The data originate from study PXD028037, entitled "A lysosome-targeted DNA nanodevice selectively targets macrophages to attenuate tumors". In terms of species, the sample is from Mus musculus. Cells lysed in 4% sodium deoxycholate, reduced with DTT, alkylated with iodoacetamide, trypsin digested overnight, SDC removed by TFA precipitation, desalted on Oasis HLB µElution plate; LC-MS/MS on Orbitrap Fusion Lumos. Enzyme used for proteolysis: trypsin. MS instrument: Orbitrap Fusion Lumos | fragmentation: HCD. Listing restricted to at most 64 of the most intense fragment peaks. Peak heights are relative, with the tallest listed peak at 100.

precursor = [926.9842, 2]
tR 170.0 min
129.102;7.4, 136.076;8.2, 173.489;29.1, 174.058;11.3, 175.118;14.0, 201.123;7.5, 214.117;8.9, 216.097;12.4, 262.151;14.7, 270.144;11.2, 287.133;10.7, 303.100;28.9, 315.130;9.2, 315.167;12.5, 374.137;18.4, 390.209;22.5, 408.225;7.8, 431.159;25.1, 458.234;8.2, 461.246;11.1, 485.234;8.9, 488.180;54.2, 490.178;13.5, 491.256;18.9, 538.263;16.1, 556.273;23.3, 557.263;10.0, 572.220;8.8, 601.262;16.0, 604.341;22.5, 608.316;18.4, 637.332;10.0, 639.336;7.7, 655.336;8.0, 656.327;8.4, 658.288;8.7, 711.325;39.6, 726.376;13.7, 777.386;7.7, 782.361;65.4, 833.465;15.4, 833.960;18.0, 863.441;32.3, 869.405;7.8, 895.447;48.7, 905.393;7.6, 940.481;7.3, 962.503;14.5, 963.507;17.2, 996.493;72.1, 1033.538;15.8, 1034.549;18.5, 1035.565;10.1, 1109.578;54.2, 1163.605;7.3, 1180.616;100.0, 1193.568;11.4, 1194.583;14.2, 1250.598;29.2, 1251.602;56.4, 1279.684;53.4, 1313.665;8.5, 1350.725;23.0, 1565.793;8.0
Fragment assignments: 175.118 y1; 201.123 internal-TV; 214.117 internal-VN; 216.097 internal-NT; 270.144 b3-H2O; 287.133 internal-NTA; 315.167 internal-TVN; 461.246 y4; 485.234 b5-H2O; 556.273 b6-H2O; 557.263 b6-NH3; 608.316 y5; 655.336 b7-H2O; 656.327 b7-NH3; 711.325 y6; 782.361 y7; 895.447 y8; 996.493 y9; 1109.578 y10; 1180.616 y11; 1279.684 y12; 1350.725 y13
Best match: STVNTAVALTLACFGTQR
Estimated confidence: very strong, 99%
Modifications: none
Formula: C79H133N23O26S
Monoisotopic mass: 1851.9513 Da
Mass error: +1.4 ppm
Share of listed intensity explained: 47%
Cleavages seen: 11 of 17
Source protein: Arginase-1 (Arg1, Q61176)
Position in protein: 291-308
Taxon: Mus musculus
Residues whose order the peaks leave open: S1-T5, G15-Q17